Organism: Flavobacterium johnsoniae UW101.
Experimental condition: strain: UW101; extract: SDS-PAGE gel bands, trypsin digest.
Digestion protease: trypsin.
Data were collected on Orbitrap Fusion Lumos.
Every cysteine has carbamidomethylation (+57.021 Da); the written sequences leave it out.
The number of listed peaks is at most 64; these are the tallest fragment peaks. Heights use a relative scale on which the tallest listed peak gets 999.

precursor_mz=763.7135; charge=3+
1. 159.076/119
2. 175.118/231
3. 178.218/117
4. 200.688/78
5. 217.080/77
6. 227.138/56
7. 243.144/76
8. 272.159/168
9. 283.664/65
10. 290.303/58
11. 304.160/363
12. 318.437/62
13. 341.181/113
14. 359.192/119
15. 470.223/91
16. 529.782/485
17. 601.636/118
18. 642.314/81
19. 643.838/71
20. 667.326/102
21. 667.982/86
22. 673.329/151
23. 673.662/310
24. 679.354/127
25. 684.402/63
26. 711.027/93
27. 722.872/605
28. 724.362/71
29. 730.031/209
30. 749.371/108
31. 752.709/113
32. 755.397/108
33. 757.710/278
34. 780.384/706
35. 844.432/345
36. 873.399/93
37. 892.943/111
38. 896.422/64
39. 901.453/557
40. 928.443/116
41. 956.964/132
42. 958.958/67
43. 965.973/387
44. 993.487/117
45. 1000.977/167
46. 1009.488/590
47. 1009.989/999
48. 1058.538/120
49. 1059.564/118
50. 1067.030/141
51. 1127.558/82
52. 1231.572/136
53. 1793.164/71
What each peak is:
- 1009.989: y17++ isotope
- 780.384: y13++
- 722.872: y12++
- 1009.488: y17++
- 901.453: y15++
- 529.782: y8++
- 965.973: y16++
- 304.160: y2+
- 844.432: y14++
- 673.662: y17+++ isotope
- 757.710: p-H2O+++
- 175.118: y1+
- 730.031: y19+++
- 272.159: b3+
- 1000.977: y17-NH3++
- 673.329: y17+++
- 1231.572: b12+
- 956.964: y16-H2O++
- 679.354: y11++
- 159.076: b2+
- 359.192: b4+
- 993.487: b18++
- 928.443: y7-NH3+
- 341.181: b4-H2O+
- 892.943: y15-NH3++
- 711.027: y18+++
- 470.223: b5-H2O+
- 217.080: int. SE
- 243.144: int. NK
- 643.838: y10++
ID: TGLSENKDSALDIEQVREER
Reliability: 99%
Competing matches: none in contention
Modifications: none; Theoretical neutral mass: 2288.1244 Da; Mass error: -2.5 ppm; Order not shown by the fragments: L11-D12, I13-E18